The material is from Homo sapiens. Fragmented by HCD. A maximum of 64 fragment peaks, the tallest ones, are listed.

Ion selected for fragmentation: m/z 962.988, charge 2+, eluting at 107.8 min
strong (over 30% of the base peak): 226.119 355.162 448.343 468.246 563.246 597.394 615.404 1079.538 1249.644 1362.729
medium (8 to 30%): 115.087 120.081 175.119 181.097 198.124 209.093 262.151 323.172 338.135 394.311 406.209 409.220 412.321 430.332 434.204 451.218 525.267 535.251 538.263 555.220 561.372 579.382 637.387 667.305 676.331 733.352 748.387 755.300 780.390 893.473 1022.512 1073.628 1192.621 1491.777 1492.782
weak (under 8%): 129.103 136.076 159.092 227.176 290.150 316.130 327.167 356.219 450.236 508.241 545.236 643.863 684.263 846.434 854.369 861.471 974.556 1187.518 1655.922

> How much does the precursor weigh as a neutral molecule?
1923.961 Da, which is the difference m/z − 1.00728 multiplied by 2.

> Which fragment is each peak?
175.119: y1 +R, 262.151: y2 +S, 409.220: y3 +F, 538.263: y4 +E, 667.305: y5 +E, 780.390: y6 +L, 893.473: y7 +L, 1022.512: y8 +E, 1079.538: y9 +G, 1192.621: y10 +L, 1249.644: y11 +G, 1362.729: y12 +L, 1491.777: y13 +E, 209.093: b2 +[-17.0265]-QP, 434.204: b4 +PQ, 563.246: b5 +E, 676.331: b6 +L, 733.352: b7 +G, 846.434: b8 +L, 545.236: b5-H2O, 181.097: a2, 406.209: a4, 535.251: a5, 198.124: PQ-CO internal, 226.119: PQ internal, 227.176: LL internal, 323.172: PPQ internal, 355.162: PQE internal, 356.219: ELL internal, 468.246: PQEL internal, 525.267: PQELG internal, 120.081: immonium F, 1492.782: y13 13C

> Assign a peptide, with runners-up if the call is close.
1. [-17.0265]-QPPQELGLGELLEEFSR, 99%